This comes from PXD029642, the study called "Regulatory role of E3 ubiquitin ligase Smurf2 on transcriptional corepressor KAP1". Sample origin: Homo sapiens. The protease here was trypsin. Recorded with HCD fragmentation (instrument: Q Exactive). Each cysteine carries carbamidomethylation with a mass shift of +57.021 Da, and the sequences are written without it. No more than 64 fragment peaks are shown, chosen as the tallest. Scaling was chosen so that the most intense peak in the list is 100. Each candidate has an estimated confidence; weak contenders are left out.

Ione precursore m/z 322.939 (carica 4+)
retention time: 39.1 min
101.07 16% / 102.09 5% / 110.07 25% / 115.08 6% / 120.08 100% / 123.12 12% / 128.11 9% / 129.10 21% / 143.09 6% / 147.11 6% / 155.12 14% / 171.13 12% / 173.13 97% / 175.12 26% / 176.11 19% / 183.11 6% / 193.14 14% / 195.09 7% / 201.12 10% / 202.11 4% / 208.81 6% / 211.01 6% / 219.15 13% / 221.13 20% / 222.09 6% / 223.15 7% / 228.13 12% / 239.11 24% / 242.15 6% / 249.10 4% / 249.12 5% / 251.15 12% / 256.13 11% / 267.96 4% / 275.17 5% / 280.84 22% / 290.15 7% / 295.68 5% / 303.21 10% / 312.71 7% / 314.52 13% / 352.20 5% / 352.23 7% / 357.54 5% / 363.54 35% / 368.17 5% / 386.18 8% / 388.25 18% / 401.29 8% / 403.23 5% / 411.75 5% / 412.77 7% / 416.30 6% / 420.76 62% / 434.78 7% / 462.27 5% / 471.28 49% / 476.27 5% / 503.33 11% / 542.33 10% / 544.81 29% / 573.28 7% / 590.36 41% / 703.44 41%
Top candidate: TVFTHLSSLKR (prob. 0.99)
Calculated monoisotopic mass: 1287.7299 Da
Share of listed intensity explained: 69%
Cleavages seen: 9 of 10
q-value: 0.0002
From protein: Zinc finger protein 57 (ZNF57, Q68EA5)
Location: 147-157
Organism: Homo sapiens
Residues whose order the peaks leave open: T1-V2
Assigned peaks:
110.07 → imm(H)
120.08 → imm(F)
173.13 → a_2
175.12 → y_1
183.11 → b_2-H2O
201.12 → b_2
221.13 → FT-CO internal
223.15 → HL-CO internal
239.11 → TH internal
249.12 → FT internal
251.15 → HL internal
280.84 → y_7(3+)
295.68 → y_5(2+)
303.21 → y_2
314.52 → y_8(3+)
352.20 → THL internal
352.23 → y_6(2+)
363.54 → y_9(3+)
368.17 → FTH-H2O internal
386.18 → FTH internal
411.75 → y_7-H2O(2+)
416.30 → y_3
420.76 → y_7(2+)
462.27 → y_8-H2O(2+)
471.28 → y_8(2+)
503.33 → y_4
544.81 → y_9(2+)
590.36 → y_5
703.44 → y_6